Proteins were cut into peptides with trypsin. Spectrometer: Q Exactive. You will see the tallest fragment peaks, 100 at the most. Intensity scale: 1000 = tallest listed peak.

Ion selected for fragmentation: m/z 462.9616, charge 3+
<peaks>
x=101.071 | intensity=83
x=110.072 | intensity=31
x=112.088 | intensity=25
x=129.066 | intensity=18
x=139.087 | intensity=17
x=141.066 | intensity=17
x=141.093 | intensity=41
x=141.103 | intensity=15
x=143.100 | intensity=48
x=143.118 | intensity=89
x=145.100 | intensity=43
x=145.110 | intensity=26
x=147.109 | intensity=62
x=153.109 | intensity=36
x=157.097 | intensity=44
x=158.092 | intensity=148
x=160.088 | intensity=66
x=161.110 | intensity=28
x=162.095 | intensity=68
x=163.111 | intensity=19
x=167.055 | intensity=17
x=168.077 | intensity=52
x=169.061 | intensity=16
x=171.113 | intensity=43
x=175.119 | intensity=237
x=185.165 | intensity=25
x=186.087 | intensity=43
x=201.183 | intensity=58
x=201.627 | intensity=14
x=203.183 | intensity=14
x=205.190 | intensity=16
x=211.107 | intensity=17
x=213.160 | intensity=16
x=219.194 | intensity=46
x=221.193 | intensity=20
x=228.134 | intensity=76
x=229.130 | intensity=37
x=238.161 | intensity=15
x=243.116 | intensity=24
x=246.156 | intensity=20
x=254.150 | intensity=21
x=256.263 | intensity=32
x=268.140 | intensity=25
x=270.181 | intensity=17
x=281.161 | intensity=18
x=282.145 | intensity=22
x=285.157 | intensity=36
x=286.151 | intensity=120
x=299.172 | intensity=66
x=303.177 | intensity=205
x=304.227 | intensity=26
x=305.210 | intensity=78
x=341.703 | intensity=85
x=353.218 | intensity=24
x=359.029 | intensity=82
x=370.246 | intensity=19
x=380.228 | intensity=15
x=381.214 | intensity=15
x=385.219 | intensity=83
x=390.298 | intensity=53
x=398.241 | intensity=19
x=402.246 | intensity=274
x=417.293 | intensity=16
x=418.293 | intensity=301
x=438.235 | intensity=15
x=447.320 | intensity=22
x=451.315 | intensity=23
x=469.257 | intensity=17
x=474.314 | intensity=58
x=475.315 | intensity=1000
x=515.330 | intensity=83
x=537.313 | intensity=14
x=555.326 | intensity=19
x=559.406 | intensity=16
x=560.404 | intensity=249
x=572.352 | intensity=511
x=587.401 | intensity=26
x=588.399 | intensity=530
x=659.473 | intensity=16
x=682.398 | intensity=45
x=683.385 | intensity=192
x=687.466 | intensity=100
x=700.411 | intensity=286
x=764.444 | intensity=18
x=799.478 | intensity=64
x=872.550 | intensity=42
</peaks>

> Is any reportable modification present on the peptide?
Yes, the peptide carries an iTRAQ 8-plex tag on the N-terminus.

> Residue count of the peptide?
A total of 11 residues.

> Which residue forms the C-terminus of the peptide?
R, arginine.

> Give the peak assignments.
475.32: b2; 588.40: b3; 572.35: y6; 418.29: b1; 700.41: y7; 402.25: y4; 560.40: a3; 175.12: y1; 303.18: y3; 683.39: y7-NH3; 158.09: y1-NH3; 286.15: y3-NH3; 687.47: b4; 143.12: int(GI-CO); 101.07: immonium Q; 515.33: y5; 385.22: y4-NH3; 305.21: intact tag; 228.13: int(VQ); 299.17: int(QGI); 799.48: y8; 390.30: a1; 157.10: int(VG); 186.09: int(QG); 171.11: int(GI); 872.55: b6; 229.13: y2-NH3; 285.16: int(VQG); 185.17: int(IV-CO); 112.09: immonium R-NH3; 447.32: a2; 246.16: y2; 398.24: int(GIVQ); 555.33: y6-NH3; 129.07: int(GA); 270.18: int(GIV); 659.47: a4; 213.16: int(IV); 201.63: y4(2+)

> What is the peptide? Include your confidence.
[+304.2054]-LGIVQGIVGAR - very high, 99%

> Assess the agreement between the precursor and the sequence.
The calculated m/z is 462.9627, so the error is -2.3 ppm.